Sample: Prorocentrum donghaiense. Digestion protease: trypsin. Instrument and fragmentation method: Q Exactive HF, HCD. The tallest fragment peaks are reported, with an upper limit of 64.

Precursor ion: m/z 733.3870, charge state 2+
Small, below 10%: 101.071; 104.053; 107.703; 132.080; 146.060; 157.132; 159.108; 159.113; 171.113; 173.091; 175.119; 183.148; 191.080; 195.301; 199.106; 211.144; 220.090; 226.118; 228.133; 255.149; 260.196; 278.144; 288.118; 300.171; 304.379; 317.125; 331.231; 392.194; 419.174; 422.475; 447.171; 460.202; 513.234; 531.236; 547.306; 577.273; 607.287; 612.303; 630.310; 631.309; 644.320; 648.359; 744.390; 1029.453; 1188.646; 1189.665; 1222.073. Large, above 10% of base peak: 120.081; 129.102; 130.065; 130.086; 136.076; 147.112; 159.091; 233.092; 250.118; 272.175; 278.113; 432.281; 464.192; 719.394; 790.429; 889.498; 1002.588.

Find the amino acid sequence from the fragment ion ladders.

Precursor m/z 733.3870, charge 2+, neutral mass 1464.759 Da.

y ladder, read from the C-terminal end, beginning with water plus a proton (19.018):
y1 147.112: +128.094 = K
y2 260.196: +113.084 = L/I
y3 331.231: +71.035 = A
y4 432.281: +101.050 = T
y5 547.306: +115.025 = D
y6 648.359: +101.053 = T
y7 719.394: +71.035 = A
y8 790.429: +71.035 = A
y9 889.498: +99.069 = V
y10 1002.588: +113.090 = L/I
MH+ minus the last y ion: 463.18 = residues not identified by this step

b ions read from the N-terminal end; the starting point is a proton (1.007):
b2 278.113: +277.106 = a gap consistent with N + Y
b3 464.192: +186.079 = W
b4 577.273: +113.081 = L/I

Reading, N- to C-terminus: <gap 277.106>WLVAATDTALK (unresolved stretches are given as masses). I and L are not distinguished.

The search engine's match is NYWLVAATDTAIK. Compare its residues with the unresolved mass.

NY accounts for the 277.106 gap (calc. 277.106).
Total: 1464.761 Da calculated, 1464.759 Da from the precursor.

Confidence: firm, 99%
Fragment ions: {"147.112": "y1+", "260.196": "y2+", "331.231": "y3+", "432.281": "y4+", "547.306": "y5+", "648.359": "y6+", "719.394": "y7+", "790.429": "y8+", "889.498": "y9+", "1002.588": "y10+", "1188.646": "y11+", "278.113": "b2+", "464.192": "b3+", "577.273": "b4+", "129.102": "y1-H2O+", "130.086": "y1-NH3+", "447.171": "b3-NH3+", "250.118": "a2+", "171.113": "int. VA", "173.091": "int. AT", "272.175": "int. WL-CO", "288.118": "int. ATD", "300.171": "int. WL", "136.076": "imm Y", "159.091": "imm W"}